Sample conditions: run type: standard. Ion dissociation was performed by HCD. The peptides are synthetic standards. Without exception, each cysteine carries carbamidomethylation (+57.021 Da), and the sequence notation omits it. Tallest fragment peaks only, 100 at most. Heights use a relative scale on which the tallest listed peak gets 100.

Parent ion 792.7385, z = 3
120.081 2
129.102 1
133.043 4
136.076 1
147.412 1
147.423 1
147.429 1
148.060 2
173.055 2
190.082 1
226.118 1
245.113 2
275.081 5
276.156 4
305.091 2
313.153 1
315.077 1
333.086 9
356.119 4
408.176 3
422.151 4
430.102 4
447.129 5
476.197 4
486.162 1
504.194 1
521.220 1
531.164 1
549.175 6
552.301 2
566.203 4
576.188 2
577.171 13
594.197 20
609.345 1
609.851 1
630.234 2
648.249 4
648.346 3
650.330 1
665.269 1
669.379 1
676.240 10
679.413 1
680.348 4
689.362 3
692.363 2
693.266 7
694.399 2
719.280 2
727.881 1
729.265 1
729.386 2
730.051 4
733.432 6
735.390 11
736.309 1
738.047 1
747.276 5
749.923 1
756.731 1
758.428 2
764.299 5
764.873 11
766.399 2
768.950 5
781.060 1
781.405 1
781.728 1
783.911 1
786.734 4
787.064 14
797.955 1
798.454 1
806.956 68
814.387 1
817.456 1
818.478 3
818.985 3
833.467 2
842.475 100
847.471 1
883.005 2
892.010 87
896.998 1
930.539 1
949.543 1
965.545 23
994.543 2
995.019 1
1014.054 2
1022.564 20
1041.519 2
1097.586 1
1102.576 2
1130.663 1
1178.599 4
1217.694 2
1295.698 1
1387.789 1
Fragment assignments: y1 (148.060), y2 (276.156), y4 (552.301), y5 (689.362), y6 (817.456), y7 (930.539), y9 (1130.663), y10 (1217.694), y10^2+ (609.345), y12 (1387.789), y12^2+ (694.399), y13^2+ (758.428), y14^2+ (806.956), y15^2+ (842.475), y16^2+ (892.010), y17^2+ (965.545), y18^2+ (1022.564), y19^2+ (1102.576), y19^3+ (735.390), b2 (173.055), b3 (333.086), b4 (447.129), b5 (594.197), b6 (693.266), b7 (764.299), y13-17^2+ (749.923), y14-18^2+ (797.955), y15-18^2+ (833.467), y16-18^2+ (883.005), y18-17^2+ (1014.054), b3-18 (315.077), b4-17 (430.102), b5-18 (576.188), b5-17 (577.171), b6-17 (676.240), b7-17 (747.276), a3 (305.091), a5 (566.203), a6 (665.269), a7 (736.309), prec-18^3+ (786.734), prec-17^3+ (787.064), PQ internal (226.118), CN internal (275.081), CNF internal (422.151), CNFV internal (521.220), imm. F (120.081), imm. C(cam) (133.043), imm. Y (136.076), y10^2+ isotope (609.851), y14-18^2+ isotope (798.454)
Interpretation: GDCNFVAPQGISSIIKHYLKE 0.99
Calculated mass: 2375.1944 Da
Precursor error: -0.3 ppm
Order not shown by the fragments: G1-D2, G10-I11, S13-I14, Y18-L19